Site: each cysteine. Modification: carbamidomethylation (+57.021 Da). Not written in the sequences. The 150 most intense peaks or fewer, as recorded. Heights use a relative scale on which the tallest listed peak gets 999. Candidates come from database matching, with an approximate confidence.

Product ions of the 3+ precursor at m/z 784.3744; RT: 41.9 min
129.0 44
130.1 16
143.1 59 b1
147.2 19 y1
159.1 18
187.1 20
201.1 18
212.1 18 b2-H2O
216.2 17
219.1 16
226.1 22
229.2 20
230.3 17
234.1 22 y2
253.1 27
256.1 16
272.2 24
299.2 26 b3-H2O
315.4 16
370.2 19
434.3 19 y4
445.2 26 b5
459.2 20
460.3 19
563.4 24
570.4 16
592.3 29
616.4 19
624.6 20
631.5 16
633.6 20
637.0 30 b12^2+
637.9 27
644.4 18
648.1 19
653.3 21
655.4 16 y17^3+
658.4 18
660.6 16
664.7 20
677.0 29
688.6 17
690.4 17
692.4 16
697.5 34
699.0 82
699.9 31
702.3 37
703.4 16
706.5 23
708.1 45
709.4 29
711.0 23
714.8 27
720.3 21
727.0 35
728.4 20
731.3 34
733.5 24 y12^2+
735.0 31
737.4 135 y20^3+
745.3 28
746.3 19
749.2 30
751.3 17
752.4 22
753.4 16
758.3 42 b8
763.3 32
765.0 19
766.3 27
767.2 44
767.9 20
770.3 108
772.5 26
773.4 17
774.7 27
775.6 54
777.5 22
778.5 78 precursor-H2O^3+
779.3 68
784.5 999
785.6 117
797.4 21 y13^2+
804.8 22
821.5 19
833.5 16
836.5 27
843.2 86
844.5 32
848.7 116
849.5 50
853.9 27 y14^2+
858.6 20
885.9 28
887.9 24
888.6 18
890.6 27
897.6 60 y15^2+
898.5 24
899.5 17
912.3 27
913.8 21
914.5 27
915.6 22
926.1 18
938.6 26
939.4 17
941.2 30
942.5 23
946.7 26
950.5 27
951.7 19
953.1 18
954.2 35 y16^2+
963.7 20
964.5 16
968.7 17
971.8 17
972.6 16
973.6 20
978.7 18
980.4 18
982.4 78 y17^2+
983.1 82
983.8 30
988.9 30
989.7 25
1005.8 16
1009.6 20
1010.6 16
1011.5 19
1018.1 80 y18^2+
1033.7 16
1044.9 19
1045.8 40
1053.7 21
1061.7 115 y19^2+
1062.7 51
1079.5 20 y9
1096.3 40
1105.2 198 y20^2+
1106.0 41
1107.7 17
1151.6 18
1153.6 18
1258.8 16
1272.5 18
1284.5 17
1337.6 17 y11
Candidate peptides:
1) (carb)-VSSAGLSLKKEEEEEEEEASK | 85%
Mods: carbamylation on the N-terminus | Error: -0.4 ppm | Bond coverage: 14 of 20 | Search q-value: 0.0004 | Protein match: Alpha-internexin (Ina, P46660) | Residues: 439-459 | Species: Mus musculus | Observed mass: 2350.101 Da | Stretches of unproven order: E18-A19

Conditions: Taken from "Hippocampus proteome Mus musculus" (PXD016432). The sample under study is from Mus musculus. The study tested whether faecal microbiota transplant from aged donor mice into antibiotic-treated young adult recipients alters the hippocampus, comparing recipients of aged-donor and age-matched adult-donor microbiota. Label-free quantitative proteomics was applied to recipient hippocampus tissue. The sample was digested using trypsin. MS2 spectra: HCD, acquired on Orbitrap Fusion ETD. Fragment m/z values are accurate only to about 0.5.